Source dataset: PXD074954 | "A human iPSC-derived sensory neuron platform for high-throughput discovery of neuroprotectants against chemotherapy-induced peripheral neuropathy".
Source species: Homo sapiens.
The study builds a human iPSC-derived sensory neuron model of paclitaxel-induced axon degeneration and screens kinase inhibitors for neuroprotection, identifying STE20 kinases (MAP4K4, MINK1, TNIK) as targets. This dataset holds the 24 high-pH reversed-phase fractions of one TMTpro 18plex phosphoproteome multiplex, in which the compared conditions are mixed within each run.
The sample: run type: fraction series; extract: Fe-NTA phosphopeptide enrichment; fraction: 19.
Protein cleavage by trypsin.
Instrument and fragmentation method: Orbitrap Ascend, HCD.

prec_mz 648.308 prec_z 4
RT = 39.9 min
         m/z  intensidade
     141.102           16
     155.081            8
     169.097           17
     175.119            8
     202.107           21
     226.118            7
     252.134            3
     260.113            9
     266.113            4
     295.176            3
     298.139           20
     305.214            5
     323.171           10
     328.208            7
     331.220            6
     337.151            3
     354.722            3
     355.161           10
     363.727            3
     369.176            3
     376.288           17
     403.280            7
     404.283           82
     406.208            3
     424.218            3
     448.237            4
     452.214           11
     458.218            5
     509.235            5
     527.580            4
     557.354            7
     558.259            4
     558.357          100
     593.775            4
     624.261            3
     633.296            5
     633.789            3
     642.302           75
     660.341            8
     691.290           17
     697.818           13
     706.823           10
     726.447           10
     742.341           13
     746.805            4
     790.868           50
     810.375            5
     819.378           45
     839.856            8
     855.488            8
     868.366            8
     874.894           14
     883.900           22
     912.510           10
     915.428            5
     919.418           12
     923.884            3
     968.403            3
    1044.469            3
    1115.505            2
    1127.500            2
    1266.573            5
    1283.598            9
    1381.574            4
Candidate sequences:
1) [TMTpro]-VPGPAEGPAEPAAEAS[Phospho]DEAERR [99%]
Modifications: a TMTpro tag on the N-terminus and phosphorylation on S16
Elemental formula: C99[13C]7H170N29[15N]2O42P
Backbone bonds with an ion: 10 of 21
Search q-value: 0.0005
Source protein: Transmembrane protein 132A (TMEM132A, Q24JP5)
Residues: 514-535
Taxon: Homo sapiens
Precursor neutral mass: 2589.203 Da
Order taken from the database: P2-G3, P8-E10, P11-D17, E18-E20
Peak labels:
  141.102 internal-PA-CO
  155.081 internal-PG
  169.097 internal-PA
  175.119 y1
  226.118 internal-GPA
  252.134 internal-PGP
  298.139 internal-PAE
  305.214 cleaved tag
  323.171 internal-PGPA
  331.220 y2
  355.161 internal-GPAE
  369.176 internal-AEPA
  376.288 a1
  404.283 b1
  452.214 internal-PGPAE
  458.218 y8-H3PO4^2
  509.235 internal-PGPAEG
  558.259 y10-H3PO4^2
  558.357 b3
  593.775 y11-H3PO4^2
  642.302 y12-H3PO4^2
  660.341 y5
  691.290 y12^2
  706.823 y13-H3PO4^2
  726.447 b5
  742.341 y14-H3PO4^2
  746.805 y13-H2O^2
  790.868 y15-H3PO4^2
  819.378 y16-H3PO4^2
  839.856 y15^2
  855.488 b6
  868.366 y16^2
  883.900 y17-H3PO4^2
  912.510 b7
  915.428 y8-H3PO4
  919.418 y18-H3PO4^2
  923.884 y17-H2O^2
  968.403 y18^2
  1044.469 y9-H3PO4
  1115.505 y10-H3PO4
  1283.598 y12-H3PO4
  1381.574 y12